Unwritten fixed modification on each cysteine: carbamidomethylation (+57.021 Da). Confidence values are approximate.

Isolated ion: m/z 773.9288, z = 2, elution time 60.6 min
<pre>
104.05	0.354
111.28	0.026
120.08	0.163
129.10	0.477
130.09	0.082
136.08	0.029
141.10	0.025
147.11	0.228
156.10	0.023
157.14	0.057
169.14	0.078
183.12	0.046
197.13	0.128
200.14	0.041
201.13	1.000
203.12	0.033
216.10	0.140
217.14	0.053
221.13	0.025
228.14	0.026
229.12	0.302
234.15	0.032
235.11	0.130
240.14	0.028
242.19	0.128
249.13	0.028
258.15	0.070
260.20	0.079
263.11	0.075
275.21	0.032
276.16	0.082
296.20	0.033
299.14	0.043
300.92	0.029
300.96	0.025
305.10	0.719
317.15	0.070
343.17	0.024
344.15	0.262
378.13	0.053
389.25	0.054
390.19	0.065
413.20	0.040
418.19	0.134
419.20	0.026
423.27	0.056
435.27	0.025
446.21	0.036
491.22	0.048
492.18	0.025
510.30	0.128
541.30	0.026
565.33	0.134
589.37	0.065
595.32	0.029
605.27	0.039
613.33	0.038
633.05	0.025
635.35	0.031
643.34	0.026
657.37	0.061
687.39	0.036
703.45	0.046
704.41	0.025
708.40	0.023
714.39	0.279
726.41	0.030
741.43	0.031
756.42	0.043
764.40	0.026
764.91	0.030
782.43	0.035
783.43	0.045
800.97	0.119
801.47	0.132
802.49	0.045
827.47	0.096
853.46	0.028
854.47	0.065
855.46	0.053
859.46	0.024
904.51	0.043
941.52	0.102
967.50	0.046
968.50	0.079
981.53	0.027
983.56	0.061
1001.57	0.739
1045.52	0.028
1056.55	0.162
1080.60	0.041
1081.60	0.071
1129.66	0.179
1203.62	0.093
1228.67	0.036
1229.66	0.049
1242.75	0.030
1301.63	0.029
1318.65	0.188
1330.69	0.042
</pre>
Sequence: [+42.0106]-MMIKPSIDSLLEK (near certain)
Modifications: acetylation on the N-terminus
Monoisotopic mass: 1545.8146 Da
Share of listed intensity explained: 38%
Bonds covered: 10 of 12
Measured neutral mass: 1545.843 Da
Residues the ladder does not order: S6-D8
Peak identities:
y1: 147.11
y2: 276.16
y3: 389.25
y5: 589.37
y8: 904.51
y9: 1001.57
y10: 1129.66
y10++: 565.33
y11: 1242.75
y12++: 687.39
b2: 305.10
b3: 418.19
b5: 643.34
b9: 1045.52
y1-H2O: 129.10
y1-NH3: 130.09
y2-H2O: 258.15
y9-H2O: 983.56
a3: 390.19
precursor-H2O++: 764.91
internal PSIDSL: 613.33
imm M: 104.05

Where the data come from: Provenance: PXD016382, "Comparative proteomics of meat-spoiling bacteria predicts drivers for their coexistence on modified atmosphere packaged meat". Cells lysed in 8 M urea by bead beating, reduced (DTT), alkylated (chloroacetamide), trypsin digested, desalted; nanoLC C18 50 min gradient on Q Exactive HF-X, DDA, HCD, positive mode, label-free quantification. Recorded for this sample: material: bacterial cells; medium: meat simulation medium; time: exponential growth phase. Protein cleavage by trypsin. Spectra were acquired by HCD fragmentation; the instrument was Q Exactive HF-X.